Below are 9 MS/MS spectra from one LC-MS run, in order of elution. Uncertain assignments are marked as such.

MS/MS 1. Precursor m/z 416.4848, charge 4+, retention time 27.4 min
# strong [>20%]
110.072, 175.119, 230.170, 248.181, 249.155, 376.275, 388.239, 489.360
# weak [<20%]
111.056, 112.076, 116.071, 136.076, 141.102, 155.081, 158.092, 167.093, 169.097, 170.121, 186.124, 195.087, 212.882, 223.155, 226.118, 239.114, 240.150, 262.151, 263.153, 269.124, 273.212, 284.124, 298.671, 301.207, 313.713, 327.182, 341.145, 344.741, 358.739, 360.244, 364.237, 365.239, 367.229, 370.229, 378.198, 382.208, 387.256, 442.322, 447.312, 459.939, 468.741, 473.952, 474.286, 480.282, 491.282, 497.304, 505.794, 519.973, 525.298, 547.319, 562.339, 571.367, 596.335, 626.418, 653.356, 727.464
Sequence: (+229.16)-ASHAGPADTHLK(+229.16) (0.99)
Intensity explained: 60%
Bond coverage: 9 of 11
Species: Equus caballus
Peaks accounted for: 110.072: immonium H | 376.275: y1 | 230.170: intact tag | 489.360: y2 | 388.239: b2 | 263.153: b3++ | 525.298: b3 | 327.182: b5++ | 301.207: b1 | 313.713: y3++ | 468.741: b8++ | 284.124: internal PAD | 239.114: internal TH | 653.356: b5 | 360.244: a2 | 626.418: y3 | 497.304: a3 | 596.335: b4 | 226.118: internal AGP | 155.081: internal GP | 370.229: b2-H2O | 341.145: internal GPAD | 505.794: y7++ | 273.212: a1 | 141.102: internal PA-CO | 298.671: b4++ | 169.097: internal PA | 364.237: y4++ | 727.464: y4

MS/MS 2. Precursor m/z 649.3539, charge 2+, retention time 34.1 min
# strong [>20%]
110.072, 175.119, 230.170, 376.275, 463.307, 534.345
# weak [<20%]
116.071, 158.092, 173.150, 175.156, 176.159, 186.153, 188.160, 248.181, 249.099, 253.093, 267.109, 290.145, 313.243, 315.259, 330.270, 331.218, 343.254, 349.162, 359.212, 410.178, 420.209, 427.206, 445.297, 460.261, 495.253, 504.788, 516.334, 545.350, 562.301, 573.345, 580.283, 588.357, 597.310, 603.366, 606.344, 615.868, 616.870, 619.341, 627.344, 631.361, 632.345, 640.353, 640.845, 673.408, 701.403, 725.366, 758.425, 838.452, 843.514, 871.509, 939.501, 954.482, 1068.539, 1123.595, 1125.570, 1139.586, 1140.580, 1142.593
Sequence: (+229.16)-ETLQGLHDR (0.99)
Intensity explained: 45%
Bond coverage: 8 of 8
Species: Equus caballus
Peaks accounted for: 230.170: intact tag | 175.119: y1 | 110.072: immonium H | 758.425: b5 | 871.509: b6 | 359.212: b1 | 939.501: y8 | 1123.595: b8 | 843.514: a6 | 701.403: b4 | 460.261: b2 | 640.845: p-NH3++ | 331.218: a1 | 573.345: b3 | 640.353: p-H2O++ | 410.178: y3-NH3 | 562.301: b8++ | 597.310: y5 | 838.452: y7 | 158.092: y1-NH3 | 290.145: y2 | 427.206: y3 | 725.366: y6 | 673.408: a4 | 580.283: y5-NH3 | 545.350: a3 | 504.788: b7++

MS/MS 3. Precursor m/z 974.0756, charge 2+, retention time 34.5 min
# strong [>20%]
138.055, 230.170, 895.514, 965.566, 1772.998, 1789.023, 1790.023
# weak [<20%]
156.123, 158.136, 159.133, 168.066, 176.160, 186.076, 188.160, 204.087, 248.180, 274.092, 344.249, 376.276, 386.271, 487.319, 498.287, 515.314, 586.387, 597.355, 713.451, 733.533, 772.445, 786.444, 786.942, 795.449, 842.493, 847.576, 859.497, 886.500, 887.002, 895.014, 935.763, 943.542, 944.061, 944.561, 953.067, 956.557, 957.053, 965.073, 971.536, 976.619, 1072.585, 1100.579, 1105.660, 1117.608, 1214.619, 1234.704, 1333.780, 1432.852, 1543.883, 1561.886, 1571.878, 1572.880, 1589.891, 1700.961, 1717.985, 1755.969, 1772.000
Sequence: (+229.16)-REVVEEENK(+229.16)K(+229.16) (0.99)
Intensity explained: 45%
Bond coverage: 9 of 9
Species: Equus caballus
Peaks accounted for: 965.566: p-NH3++ | 230.170: intact tag | 386.271: b1 | 376.276: y1 | 847.576: y3 | 842.493: b5 | 971.536: b6 | 1105.660: y5 | 965.073: p-H2O++ | 1100.579: b7 | 1561.886: y9 | 976.619: y4 | 786.942: b9++ isotope | 733.533: y2 | 515.314: b2 | 1543.883: y9-H2O | 786.444: b9++ | 1333.780: y7 | 1234.704: y6 | 772.445: y9-H2O++ | 1432.852: y8 | 1214.619: b8 | 943.542: a6 | 1572.880: b9 isotope | 597.355: b3-NH3 | 1072.585: a7 | 713.451: b4 | 498.287: b2-NH3 | 586.387: a3 | 1571.878: b9 | 487.319: a2

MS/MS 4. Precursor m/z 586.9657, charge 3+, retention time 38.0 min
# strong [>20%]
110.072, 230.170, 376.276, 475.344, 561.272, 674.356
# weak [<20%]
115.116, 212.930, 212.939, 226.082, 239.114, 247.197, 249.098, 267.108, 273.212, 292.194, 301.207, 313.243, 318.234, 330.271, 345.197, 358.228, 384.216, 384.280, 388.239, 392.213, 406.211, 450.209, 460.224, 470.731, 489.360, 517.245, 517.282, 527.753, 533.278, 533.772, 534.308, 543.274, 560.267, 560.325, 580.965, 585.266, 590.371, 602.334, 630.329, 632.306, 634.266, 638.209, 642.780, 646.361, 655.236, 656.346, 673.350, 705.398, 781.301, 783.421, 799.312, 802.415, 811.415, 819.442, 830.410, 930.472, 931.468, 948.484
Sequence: (+229.16)-DDTIHENDDVK(+229.16) (0.99)
Intensity explained: 80%
Bond coverage: 10 of 10
Species: Equus caballus
Peaks accounted for: 110.072: immonium H | 674.356: b4 | 561.272: b3 | 376.276: y1 | 230.170: intact tag | 475.344: y2 | 460.224: b2 | 646.361: a4 | 406.211: b5++ | 819.442: y5 | 590.371: y3 | 948.484: y6 | 705.398: y4 | 470.731: b6++ | 533.278: a3 | 656.346: b4-H2O | 543.274: y7++ | 267.108: internal HE | 642.780: b9++ | 811.415: b5 | 580.965: p-H2O+++ | 239.114: internal HE-CO | 585.266: b8++ | 345.197: b1 | 634.266: b9-NH3++ | 783.421: a5 | 802.415: y5-NH3 | 249.098: internal HE-H2O | 930.472: y6-H2O | 527.753: b7++

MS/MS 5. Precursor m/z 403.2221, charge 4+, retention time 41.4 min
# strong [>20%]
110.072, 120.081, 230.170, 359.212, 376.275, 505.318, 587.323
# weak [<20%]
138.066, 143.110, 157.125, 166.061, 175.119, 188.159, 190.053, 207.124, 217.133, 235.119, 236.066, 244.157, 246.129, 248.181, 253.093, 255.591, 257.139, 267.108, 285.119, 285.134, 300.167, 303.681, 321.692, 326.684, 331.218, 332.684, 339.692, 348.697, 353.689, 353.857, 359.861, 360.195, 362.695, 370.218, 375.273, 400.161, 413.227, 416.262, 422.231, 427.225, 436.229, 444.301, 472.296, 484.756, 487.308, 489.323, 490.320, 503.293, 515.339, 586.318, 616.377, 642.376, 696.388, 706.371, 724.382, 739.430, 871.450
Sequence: (+229.16)-ELDHFPHEK(+229.16) (0.99)
Intensity explained: 82%
Bond coverage: 8 of 8
Species: Equus caballus
Peaks accounted for: 110.072: immonium H | 587.323: b3 | 505.318: y2 | 230.170: intact tag | 376.275: y1 | 120.081: immonium F | 359.212: b1 | 362.695: b4++ | 321.692: y3++ | 724.382: b4 | 207.124: internal PH-CO | 472.296: b2 | 235.119: internal PH | 739.430: y4 | 642.376: y3 | 370.218: y4++ | 331.218: a1 | 257.139: internal HF-CO | 353.689: b4-H2O++ | 436.229: b5++ | 487.308: y2-H2O | 706.371: b4-H2O | 253.093: internal DH | 285.134: internal HF | 244.157: y2-H2O++ | 871.450: b5 | 444.301: a2 | 267.108: internal HE | 427.225: b5-H2O++ | 484.756: b6++ | 400.161: internal DHF | 696.388: a4

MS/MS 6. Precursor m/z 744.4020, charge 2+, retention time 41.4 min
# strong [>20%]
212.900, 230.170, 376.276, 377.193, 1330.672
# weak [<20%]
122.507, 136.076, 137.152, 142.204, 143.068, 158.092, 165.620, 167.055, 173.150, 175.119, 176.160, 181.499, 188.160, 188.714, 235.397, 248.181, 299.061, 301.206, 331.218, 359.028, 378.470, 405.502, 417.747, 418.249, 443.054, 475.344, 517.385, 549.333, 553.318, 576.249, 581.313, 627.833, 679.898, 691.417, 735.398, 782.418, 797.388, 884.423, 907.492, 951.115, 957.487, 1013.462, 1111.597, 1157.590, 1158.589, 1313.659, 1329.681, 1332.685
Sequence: (+229.16)-TSYSESEVK(+229.16) (0.99)
Intensity explained: 43%
Bond coverage: 7 of 8
Species: Equus caballus
Peaks accounted for: 230.170: intact tag | 376.276: y1 | 907.492: y6 | 475.344: y2 | 331.218: b1 | 691.417: y4 | 735.398: p-H2O++ | 1013.462: b7 | 797.388: b5 | 418.249: b2 | 581.313: b3 | 884.423: b6 | 1158.589: y8 isotope | 136.076: immonium Y | 1157.590: y8 | 553.318: a3

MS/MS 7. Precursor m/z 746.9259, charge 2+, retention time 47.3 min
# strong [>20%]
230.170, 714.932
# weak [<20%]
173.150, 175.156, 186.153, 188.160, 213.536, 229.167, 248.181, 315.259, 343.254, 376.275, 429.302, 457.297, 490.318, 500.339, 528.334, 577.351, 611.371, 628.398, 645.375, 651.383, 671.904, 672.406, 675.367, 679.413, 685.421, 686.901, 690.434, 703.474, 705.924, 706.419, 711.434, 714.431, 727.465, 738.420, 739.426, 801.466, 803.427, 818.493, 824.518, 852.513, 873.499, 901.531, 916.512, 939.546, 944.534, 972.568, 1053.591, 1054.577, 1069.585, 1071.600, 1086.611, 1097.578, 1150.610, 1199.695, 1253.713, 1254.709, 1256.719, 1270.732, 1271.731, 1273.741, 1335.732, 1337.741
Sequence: (+229.16)-INAM(+15.99)QISNK(+229.16) (0.99)
Intensity explained: 71%
Bond coverage: 8 of 8
Species: Equus caballus
Peaks accounted for: 714.932: p-CH4SO++ | 230.170: intact tag | 577.351: y3 | 343.254: b1 | 315.259: a1 | 1086.611: y8-CH4SO | 739.426: b5-CH4SO | 457.297: b2 | 376.275: y1 | 528.334: b3 | 690.434: y4 | 429.302: a2 | 490.318: y2 | 901.531: y6-CH4SO | 611.371: b4-CH4SO | 852.513: b6-CH4SO | 818.493: y5 | 500.339: a3 | 972.568: y7-CH4SO | 939.546: b7-CH4SO | 738.420: p-NH3++ | 1054.577: b8-CH4SO isotope | 1150.610: y8 | 1053.591: b8-CH4SO | 801.466: y5-NH3 | 675.367: b4 | 803.427: b5 | 916.512: b6

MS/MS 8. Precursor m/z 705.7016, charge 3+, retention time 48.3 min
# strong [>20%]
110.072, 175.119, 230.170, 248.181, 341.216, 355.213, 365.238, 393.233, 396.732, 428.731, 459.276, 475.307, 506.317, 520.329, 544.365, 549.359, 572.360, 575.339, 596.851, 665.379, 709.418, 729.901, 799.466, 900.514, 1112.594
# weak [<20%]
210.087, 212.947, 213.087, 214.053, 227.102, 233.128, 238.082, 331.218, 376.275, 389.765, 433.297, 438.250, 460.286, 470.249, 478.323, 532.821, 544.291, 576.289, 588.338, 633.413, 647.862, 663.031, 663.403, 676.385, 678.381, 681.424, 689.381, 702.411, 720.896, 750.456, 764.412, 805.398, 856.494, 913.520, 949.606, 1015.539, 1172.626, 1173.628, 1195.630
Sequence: (+229.16)-TQIHM(+15.99)M(+15.99)PDTPEITLAR (0.90)
Intensity explained: 37%
Bond coverage: 12 of 15
Species: Equus caballus
Peaks accounted for: 110.072: immonium H | 230.170: intact tag | 355.213: b4++ | 572.360: b3 | 1112.594: y10 | 799.466: y7 | 459.276: b2 | 900.514: y8 | 428.731: b5++ | 544.365: a3 | 709.418: b4 | 175.119: y1 | 1195.630: y11-CH4SO | 331.218: b1 | 681.424: a4 | 460.286: y4 | 1015.539: y9 | 702.411: y6

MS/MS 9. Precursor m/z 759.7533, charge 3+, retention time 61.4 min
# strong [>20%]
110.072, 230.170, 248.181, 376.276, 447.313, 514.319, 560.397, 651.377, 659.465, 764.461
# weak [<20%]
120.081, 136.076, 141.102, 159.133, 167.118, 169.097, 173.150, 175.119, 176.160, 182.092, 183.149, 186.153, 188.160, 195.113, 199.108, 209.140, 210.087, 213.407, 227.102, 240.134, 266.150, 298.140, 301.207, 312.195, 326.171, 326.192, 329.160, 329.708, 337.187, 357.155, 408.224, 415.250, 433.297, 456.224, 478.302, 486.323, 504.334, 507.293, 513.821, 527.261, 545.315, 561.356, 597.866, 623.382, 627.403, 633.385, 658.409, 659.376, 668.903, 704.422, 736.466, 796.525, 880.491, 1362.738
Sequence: (+229.16)-ANVHIPIDM(+15.99)MNHVLAK(+229.16) (0.50); (+229.16)-ANVHIPIDMM(+15.99)NHVLAK(+229.16) (0.50)
Species: Equus caballus
Peaks accounted for (first sequence): 230.170: intact tag | 110.072: immonium H | 560.397: y3 | 651.377: b4 | 376.276: y1 | 764.461: b5 | 514.319: b3 | 447.313: y2 | 659.465: y4 | 326.192: b4++ | 415.250: b2 | 486.323: a3 | 623.382: a4 | 326.171: internal PID | 796.525: y5 | 736.466: a5 | 301.207: b1 | 545.315: b8++

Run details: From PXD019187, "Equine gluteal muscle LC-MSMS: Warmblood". Species: Equus caballus. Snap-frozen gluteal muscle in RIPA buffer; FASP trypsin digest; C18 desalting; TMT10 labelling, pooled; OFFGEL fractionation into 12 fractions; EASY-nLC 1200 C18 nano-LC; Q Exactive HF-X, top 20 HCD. Sample conditions: strain: Warmblood; material: gluteus medius muscle; mixed groups: myofibrillar myopathy and control horses in one TMT10 set; extract: RIPA buffer protein extract, tryptic peptides. Protein cleavage by trypsin.